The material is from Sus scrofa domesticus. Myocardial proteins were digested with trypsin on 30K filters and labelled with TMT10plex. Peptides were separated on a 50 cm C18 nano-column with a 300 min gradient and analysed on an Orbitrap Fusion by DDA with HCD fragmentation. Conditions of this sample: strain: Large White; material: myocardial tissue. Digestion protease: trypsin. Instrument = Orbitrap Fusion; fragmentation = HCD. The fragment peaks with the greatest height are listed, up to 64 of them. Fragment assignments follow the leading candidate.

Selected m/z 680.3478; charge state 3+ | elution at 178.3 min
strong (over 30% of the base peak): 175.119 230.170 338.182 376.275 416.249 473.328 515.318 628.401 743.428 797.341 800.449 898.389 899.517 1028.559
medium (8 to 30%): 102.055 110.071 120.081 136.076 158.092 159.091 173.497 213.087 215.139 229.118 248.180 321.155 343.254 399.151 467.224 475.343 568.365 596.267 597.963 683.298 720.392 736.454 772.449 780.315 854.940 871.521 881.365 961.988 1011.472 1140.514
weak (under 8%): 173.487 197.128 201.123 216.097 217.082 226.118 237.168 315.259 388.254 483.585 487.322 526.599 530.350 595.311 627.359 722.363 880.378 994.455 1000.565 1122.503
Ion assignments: y1 +R = 175.119 | y2 +Y = 338.182 | y3 +E = 467.224 | y4 +E = 596.267 | y5 +S = 683.298 | y6 +N = 797.341 | y7 +T = 898.389 | y8 +L = 1011.472 | y9 +E = 1140.514 | b1 +(+229.16)-W = 416.249 | b2 +V = 515.318 | b3 +L = 628.401 | b4 +N(+0.98) = 743.428 | b5 +G = 800.449 | b6 +V = 899.517 | b7 +E = 1028.559 | y1-NH3 = 158.092 | y2-NH3 = 321.155 | y6-NH3 = 780.315 | y7-H2O = 880.378 | y7-NH3 = 881.365 | y8-NH3 = 994.455 | y9-H2O = 1122.503 | a1 = 388.254 | a2 = 487.322 | a5 = 772.449 | a6 = 871.521 | a7 = 1000.565 | internal-LT-H2O = 197.128 | internal-LN(+0.98)-CO = 201.123 | internal-LT = 215.139 | internal-TN = 216.097 | internal-SE = 217.082 | internal-LN(+0.98) = 229.118 | imm. E = 102.055 | imm. Y = 136.076 | imm. W = 159.091 | intact tag = 230.170
What it could be: {"(+229.16)-WVLN(+0.98)GVELTNSEEYR": "very high"}
Molecular formula: C88[13C]4H140N21[15N]O30; Theoretical neutral mass: 2038.0210 Da; Backbone bonds with an ion: 14 of 14; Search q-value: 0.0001; Residues whose order the peaks leave open: none